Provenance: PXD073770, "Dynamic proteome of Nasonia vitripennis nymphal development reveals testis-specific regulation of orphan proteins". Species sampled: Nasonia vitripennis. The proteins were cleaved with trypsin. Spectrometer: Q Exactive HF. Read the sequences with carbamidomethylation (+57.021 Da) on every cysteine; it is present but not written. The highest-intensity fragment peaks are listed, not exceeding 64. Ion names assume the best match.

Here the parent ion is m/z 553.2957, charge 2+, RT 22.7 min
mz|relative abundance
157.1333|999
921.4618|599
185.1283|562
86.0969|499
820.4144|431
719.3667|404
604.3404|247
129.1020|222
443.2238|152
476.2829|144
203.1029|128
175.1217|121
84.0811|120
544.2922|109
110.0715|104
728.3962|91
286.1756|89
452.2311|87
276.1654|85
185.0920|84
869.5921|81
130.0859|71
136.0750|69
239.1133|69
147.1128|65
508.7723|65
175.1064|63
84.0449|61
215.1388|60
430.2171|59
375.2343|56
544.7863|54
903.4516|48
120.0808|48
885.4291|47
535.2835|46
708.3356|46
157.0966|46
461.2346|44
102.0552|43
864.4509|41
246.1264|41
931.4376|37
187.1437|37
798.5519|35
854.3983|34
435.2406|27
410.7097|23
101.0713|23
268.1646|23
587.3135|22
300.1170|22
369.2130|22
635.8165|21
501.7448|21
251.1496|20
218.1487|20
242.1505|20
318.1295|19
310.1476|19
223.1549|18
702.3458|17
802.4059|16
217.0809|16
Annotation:
y2	276.1654
y3	375.2343
y4	476.2829
y5	604.3404
y6	719.3667
y7	820.4144
y7²⁺	410.7097
y8	921.4618
y8²⁺	461.2346
b2	185.1283
b3	286.1756
y5-NH3	587.3135
y6-NH3	702.3458
y7-H2O	802.4059
y8-H2O	903.4516
y8-H2O²⁺	452.2311
y9-H2O²⁺	508.7723
b3-H2O	268.1646
b4-H2O	369.2130
a2	157.1333
p-H2O²⁺	544.2922
p-NH3²⁺	544.7863
internal TT-CO	175.1064
internal TT-H2O	185.0920
internal LT-CO	187.1437
internal TT	203.1029
internal LT	215.1388
internal TD	217.0809
internal TTD-H2O	300.1170
internal TTD	318.1295
immonium Q-NH3	84.0449
immonium L/I	86.0969
immonium Q	101.0713
First choice: ALTTDQTVTR
Conf.: 0.99
Precursor mass error: -0.6 ppm | Matched intensity: 74% | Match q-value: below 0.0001 | Protein match: Sepiapterin reductase (A0A7M7GBY9) | Residues: 231-240 | Observed mass: 1104.577 Da